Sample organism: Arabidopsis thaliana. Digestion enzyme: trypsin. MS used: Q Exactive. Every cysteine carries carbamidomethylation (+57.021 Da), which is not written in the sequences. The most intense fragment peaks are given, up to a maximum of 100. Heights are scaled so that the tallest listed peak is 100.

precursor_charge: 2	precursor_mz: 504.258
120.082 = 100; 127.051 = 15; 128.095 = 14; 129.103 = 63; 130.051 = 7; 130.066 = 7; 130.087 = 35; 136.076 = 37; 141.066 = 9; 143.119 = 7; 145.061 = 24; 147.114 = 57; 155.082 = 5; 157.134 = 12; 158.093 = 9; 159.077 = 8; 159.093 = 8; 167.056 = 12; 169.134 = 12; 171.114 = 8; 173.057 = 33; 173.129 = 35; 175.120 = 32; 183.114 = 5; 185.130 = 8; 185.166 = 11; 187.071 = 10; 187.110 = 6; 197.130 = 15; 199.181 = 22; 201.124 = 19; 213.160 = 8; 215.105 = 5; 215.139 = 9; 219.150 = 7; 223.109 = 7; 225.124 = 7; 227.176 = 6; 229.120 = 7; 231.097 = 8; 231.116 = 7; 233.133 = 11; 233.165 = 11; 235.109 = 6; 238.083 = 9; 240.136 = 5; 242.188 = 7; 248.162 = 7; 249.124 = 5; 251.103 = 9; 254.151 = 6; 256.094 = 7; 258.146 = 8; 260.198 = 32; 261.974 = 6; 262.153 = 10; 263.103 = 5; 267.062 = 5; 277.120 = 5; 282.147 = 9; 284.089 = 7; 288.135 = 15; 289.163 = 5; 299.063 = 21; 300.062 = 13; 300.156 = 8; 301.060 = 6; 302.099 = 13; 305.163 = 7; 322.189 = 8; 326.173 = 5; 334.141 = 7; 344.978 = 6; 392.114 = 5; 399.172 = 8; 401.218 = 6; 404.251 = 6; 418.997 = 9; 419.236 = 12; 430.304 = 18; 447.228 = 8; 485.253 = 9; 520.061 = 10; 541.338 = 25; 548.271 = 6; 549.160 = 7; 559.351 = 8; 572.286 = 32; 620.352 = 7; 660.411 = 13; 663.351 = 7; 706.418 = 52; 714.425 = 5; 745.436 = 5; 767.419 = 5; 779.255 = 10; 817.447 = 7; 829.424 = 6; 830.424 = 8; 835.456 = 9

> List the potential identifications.
1. DGEFT(fo)GLLK (prob. 0.90)

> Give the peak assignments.
y1: 147.11
y2: 260.20
y4: 430.30
y5: 559.35
y6: 706.42
y7: 835.46
b2: 173.06
b3: 302.10
y1-H2O: 129.10
y1-NH3: 130.09
y2-H2O: 242.19
y5-H2O: 541.34
y7-H2O: 817.45
b3-H2O: 284.09
a2: 145.06
internal-T(fo)GL-H2O: 282.15
internal-T(fo)GL: 300.16
internal-GEF: 334.14
internal-FT(fo)GL: 447.23
immonium F: 120.08

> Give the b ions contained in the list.
b2 and b3.

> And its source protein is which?
MD-2-related lipid-recognition protein 3 (ML3, Q9FF98), residues 82 to 90 (other genes whose proteins hold it: 2).

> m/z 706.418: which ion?
The m/z 706.418 peak is y6, meaning the last 6 residues (FTGLLK), charge 1+.